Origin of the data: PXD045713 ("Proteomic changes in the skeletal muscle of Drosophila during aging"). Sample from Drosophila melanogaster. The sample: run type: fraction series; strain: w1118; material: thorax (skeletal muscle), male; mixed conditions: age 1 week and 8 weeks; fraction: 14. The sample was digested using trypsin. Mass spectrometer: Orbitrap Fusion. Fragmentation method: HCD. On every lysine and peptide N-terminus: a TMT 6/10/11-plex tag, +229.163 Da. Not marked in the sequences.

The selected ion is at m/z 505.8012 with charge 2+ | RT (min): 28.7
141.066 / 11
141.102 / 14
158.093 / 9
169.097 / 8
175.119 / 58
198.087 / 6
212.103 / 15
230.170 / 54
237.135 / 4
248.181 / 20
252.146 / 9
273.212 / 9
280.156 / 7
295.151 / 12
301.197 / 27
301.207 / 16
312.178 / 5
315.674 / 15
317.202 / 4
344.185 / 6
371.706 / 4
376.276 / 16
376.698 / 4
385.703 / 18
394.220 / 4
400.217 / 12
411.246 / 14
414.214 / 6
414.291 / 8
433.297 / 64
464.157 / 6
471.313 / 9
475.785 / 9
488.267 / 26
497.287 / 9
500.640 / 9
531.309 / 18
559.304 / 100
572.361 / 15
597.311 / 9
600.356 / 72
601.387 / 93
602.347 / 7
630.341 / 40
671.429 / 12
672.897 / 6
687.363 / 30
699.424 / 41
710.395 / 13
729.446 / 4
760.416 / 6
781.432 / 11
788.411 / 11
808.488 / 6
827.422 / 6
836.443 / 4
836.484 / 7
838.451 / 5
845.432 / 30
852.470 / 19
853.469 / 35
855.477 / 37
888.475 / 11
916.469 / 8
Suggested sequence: ALGEVHR (near certain)
Modified residues: only the fixed ones
Theoretical neutral mass: 1009.5872 Da
Precursor error: +0.7 ppm
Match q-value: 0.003
Fragment ions: y1-NH3+ = 158.09 | y1+ = 175.12 | cleaved tag = 230.17 | a1+ = 273.21 | y2-NH3+ = 295.15 | b1+ = 301.21 | y2+ = 312.18 | y3-NH3+ = 394.22 | y3+ = 411.25 | b2+ = 414.29 | b3+ = 471.31 | precursor-NH3++ = 497.29 | a4+ = 572.36 | y5+ = 597.31 | b4+ = 600.36 | a5+ = 671.43 | b5+ = 699.42 | y6+ = 710.40 | a6+ = 808.49 | b6+ = 836.48